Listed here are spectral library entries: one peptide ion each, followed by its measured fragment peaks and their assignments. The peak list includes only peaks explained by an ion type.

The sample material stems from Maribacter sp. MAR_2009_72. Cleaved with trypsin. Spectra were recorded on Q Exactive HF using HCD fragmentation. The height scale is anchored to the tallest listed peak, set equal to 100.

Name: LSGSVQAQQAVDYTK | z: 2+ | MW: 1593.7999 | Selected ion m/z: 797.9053
- 129.102 (36) [y1-H2O];
- 130.086 (18) [y1-NH3];
- 136.076 (19) [Imm-Y];
- 147.113 (24) [y1];
- 173.128 (22) [a2];
- 201.123 (31) [b2];
- 240.134 (18) [b3-H2O];
- 248.160 (45) [y2];
- 327.167 (22) [b4-H2O];
- 411.224 (31) [y3];
- 526.248 (35) [y4];
- 567.285 (17) [y10-H2O++];
- 625.321 (33) [y5];
- 696.348 (25) [y6];
- 935.436 (31) [y8-NH3];
- 952.466 (24) [y8];
- 1023.511 (100) [y9];
- 1134.555 (43) [y10-NH3];
- 1151.567 (70) [y10];
- 1250.641 (19) [y11]
How sure: firm, 99%

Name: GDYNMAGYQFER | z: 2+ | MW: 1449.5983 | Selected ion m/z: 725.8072
- 104.053 (5) [Imm-M];
- 120.081 (4) [Imm-F];
- 136.076 (81) [Imm-Y];
- 175.119 (28) [y1];
- 218.097 (4) [internal NM-CO];
- 246.091 (6) [internal NM];
- 250.119 (4) [internal YN-CO];
- 278.114 (24) [internal YN];
- 304.163 (5) [y2];
- 336.120 (7) [b3];
- 409.156 (5) [internal YNM];
- 433.136 (7) [b4-NH3];
- 450.162 (7) [b4];
- 451.229 (11) [y3];
- 579.289 (18) [y4];
- 581.203 (8) [b5];
- 742.354 (14) [y5];
- 782.349 (4) [y6-NH3];
- 799.372 (100) [y6];
- 870.409 (98) [y7];
- 1001.453 (37) [y8];
- 1098.471 (6) [y9-NH3];
- 1115.496 (20) [y9]
How sure: firm, 99%

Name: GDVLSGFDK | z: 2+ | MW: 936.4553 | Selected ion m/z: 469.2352
- 72.081 (83) [Imm-V];
- 84.081 (10) [Imm-K-NH3];
- 86.097 (100) [Imm-L/I];
- 88.039 (5) [Imm-D];
- 120.081 (32) [Imm-F];
- 129.102 (16) [y1-H2O];
- 130.086 (6) [y1-NH3];
- 145.060 (4) [a2];
- 147.113 (12) [y1];
- 173.055 (6) [b2];
- 173.128 (5) [internal LS-CO];
- 185.165 (9) [internal VL-CO];
- 201.122 (3) [internal LS];
- 213.159 (3) [internal VL];
- 244.129 (6) [a3];
- 262.138 (9) [y2];
- 272.124 (15) [b3];
- 357.215 (2) [internal VLSG];
- 407.156 (3) [internal SGFD];
- 409.209 (5) [y3];
- 466.230 (9) [y4];
- 553.261 (30) [y5];
- 666.342 (18) [y6];
- 765.414 (3) [y7]
How sure: firm, 99%